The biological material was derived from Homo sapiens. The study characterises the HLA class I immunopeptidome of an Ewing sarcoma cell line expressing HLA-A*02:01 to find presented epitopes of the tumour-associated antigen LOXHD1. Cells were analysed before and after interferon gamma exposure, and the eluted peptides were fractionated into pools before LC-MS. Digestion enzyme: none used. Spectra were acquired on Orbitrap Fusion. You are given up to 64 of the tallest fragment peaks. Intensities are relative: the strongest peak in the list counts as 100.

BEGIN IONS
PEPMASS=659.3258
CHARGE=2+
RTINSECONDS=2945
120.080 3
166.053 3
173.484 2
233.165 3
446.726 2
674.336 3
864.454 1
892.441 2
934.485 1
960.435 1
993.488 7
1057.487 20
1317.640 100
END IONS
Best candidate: FLPHRAPDFAM[+15.9949]
Match probability: 90%
Modified residues: oxidation on M11; Chemical formula: C61H88N16O15S; Precursor mass error: +2.6 ppm; Explained intensity: 95%; Cleavages seen: 4 of 10; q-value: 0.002; Source protein: T-box transcription factor TBX3 (TBX3, O15119); Protein positions: 20-30; Organism: Homo sapiens; Measured neutral mass: 1316.637 Da
Explained peaks: 166.053 [y1], 960.435 [y8], 1057.487 [y9], 934.485 [b8], 993.488 [y9-64], 233.165 [a2], 1317.640 [parent], 674.336 [int. PHRAPD], 120.080 [immonium F]